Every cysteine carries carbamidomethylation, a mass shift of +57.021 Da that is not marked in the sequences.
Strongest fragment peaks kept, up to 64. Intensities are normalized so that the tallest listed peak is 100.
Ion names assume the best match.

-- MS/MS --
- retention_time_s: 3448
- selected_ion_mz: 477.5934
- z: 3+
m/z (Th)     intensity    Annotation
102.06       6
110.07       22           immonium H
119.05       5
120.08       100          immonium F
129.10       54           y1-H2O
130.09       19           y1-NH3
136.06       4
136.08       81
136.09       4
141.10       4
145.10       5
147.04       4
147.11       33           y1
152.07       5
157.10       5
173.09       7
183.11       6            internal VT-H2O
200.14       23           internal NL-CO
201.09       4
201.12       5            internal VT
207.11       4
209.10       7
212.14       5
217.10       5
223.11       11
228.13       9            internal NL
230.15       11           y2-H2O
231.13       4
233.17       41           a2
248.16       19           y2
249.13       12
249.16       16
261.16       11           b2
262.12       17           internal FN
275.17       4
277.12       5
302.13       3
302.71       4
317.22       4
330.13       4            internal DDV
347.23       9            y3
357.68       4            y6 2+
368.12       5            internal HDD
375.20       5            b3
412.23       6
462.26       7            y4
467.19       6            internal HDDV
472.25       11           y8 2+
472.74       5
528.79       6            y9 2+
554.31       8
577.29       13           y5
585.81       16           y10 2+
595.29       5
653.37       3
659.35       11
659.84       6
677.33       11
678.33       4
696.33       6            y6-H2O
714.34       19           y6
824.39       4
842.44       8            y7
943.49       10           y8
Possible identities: {"LFNLTKHDDVTK": "99%"}
PTMs: none | Calculated mass: 1429.7565 Da | Explained intensity: 64% | Protein match: Small ribosomal subunit protein eS6 (rps-6, Q9NEN6) | Position in protein: 144-155 | Organism: Caenorhabditis elegans | Measured neutral mass: 1429.758 Da | Order not shown by the fragments: L1-F2

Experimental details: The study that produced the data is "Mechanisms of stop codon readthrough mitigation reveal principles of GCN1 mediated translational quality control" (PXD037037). Species listed for the study: Caenorhabditis elegans and Homo sapiens. The proteins underwent trypsin digestion. Fragmentation: HCD; instrument: Q Exactive HF.